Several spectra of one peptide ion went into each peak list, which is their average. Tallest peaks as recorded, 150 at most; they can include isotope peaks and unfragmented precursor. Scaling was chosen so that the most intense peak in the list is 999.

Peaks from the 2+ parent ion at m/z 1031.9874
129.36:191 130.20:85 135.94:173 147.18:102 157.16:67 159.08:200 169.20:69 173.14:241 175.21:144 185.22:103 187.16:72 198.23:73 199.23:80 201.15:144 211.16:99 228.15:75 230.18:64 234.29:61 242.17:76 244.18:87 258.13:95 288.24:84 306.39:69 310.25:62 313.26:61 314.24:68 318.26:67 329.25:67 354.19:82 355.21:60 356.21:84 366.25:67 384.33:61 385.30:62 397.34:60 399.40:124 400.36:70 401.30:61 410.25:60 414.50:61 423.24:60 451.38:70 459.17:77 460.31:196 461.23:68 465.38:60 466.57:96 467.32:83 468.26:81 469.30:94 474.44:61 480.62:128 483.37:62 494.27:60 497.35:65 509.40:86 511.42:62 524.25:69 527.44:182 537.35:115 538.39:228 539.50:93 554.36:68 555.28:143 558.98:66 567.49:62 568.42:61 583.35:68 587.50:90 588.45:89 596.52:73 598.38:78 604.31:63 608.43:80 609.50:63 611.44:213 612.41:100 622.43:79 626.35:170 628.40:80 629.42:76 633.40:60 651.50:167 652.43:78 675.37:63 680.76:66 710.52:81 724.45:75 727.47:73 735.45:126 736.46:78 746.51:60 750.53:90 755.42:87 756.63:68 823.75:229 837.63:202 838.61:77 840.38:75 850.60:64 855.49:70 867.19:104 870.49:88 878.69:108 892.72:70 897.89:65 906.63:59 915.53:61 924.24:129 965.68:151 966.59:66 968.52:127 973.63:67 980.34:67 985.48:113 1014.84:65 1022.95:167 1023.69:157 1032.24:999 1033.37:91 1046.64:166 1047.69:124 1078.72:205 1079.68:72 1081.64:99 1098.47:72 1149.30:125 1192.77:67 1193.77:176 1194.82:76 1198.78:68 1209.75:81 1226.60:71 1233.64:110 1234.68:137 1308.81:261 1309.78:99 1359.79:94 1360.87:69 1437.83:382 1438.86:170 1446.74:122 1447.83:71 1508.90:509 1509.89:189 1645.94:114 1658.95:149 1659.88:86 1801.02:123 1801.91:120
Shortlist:
1) TDNSHAEDDLQSVISYLR: 99%
Modifications: none; Calculated monoisotopic mass: 2061.9603 Da; Explained intensity: 35%; Cleavages seen: 16 of 17
Peak assignments: 175.21 = y1 | 199.23 = b2-H2O | 288.24 = y2 | 313.26 = b3-H2O | 314.24 = b3-NH3 | 451.38 = y3 | 537.35 = b5-H2O | 538.39 = y4 | 539.50 = y4 iso1 | 555.28 = b5 | 598.38 = a6 | 608.43 = b6-H2O | 626.35 = b6 | 651.50 = y5 | 652.43 = y5 iso1 | 727.47 = a7 | 750.53 = y6 | 755.42 = b7 | 823.75 = y14^2+ | 837.63 = y7 | 838.61 = y7 iso1 | 867.19 = y15^2+ | 870.49 = b8 | 924.24 = y16^2+ | 965.68 = y8 | 966.59 = y8 iso1 | 985.48 = b9 | 1022.95 = precursor-H2O^2+ | 1078.72 = y9 | 1079.68 = y9 iso1 | 1098.47 = b10 | 1193.77 = y10 | 1194.82 = y10 iso1 | 1226.60 = b11 | 1308.81 = y11 | 1309.78 = y11 iso1 | 1437.83 = y12 | 1438.86 = y12 iso1 | 1508.90 = y13 | 1509.89 = y13 iso1 | 1645.94 = y14

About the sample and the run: The sample was obtained from Zea mays. MS2 fragmentation method: HCD. Low-resolution MS/MS; allow 0.5 m/z on fragment masses.